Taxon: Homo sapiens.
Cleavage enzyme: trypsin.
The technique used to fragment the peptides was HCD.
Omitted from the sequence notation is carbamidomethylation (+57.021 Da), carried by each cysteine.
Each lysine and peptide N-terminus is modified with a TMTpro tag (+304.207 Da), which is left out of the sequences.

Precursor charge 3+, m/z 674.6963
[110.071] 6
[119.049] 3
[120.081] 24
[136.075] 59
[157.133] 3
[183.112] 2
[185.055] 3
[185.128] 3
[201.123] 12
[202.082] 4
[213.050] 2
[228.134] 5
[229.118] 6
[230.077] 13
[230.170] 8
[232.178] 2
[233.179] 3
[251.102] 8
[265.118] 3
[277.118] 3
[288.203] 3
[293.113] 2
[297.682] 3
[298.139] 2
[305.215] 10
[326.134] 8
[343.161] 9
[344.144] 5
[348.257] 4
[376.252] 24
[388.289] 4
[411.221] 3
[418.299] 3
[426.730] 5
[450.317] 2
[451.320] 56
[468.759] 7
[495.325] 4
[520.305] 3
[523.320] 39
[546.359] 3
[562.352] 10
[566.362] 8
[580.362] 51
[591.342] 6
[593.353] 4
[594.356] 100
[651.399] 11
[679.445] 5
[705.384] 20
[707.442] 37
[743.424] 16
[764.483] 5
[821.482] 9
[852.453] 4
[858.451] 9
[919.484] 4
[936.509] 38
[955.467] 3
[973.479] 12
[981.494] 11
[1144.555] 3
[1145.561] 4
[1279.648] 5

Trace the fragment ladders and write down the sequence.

For the precursor at m/z 674.6963 in charge state 3+, the neutral mass is 2021.067 Da.

y fragments, read from the C-terminus, starting with one water and one proton (19.018):
y1 451.320: +432.302 = K(+304.21)
y2 580.362: +129.042 = E
y3 743.424: +163.062 = Y
y4 858.451: +115.027 = D
y5 973.479: +115.028 = D
From the end of the y ladder to the whole peptide (MH+): 1048.60 = a gap, not read here

b ions: N-terminus first, starting mass one proton (1.007):
b1 376.252: +375.245 = A with the terminal +304.21
b2 523.320: +147.068 = F
b3 594.356: +71.036 = A
b4 707.442: +113.086 = L/I
b5 821.482: +114.040 = N
b6 936.509: +115.027 = D
b? 1279.648: +343.139 = a gap, not read here
The whole peptide (MH+ - H2O) lies 724.42 above the last b ion, matching a gap, not read here

Joining the ladders at b 936.509 and y 973.479: 113.09 = L/I

The sequence assigned to this spectrum is AFALNDLDDYEK, and its computed mass is 2021.060 Da. The steps do not tell L from I, so the letters chosen there are not shown by the ladders.

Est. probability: 99%
What each peak is:
imm(F)	120.081
imm(Y)	136.075
AL-CO internal	157.133
AL internal	185.128
DL-CO internal	201.123
ND-CO internal	202.082
LN internal	228.134
DL internal	229.118
ND internal	230.077
YE-CO internal	265.118
YE internal	293.113
whole tag	305.215
LND internal	343.161
DLD internal	344.144
a1	348.257
b1	376.252
y1	451.320
a2	495.325
b2	523.320
y2-H2O	562.352
a3	566.362
y2	580.362
b3	594.356
a4	679.445
b4	707.442
y3	743.424
b5	821.482
y4	858.451
b6-NH3	919.484
b6	936.509
y5-H2O	955.467
y5	973.479
b9	1279.648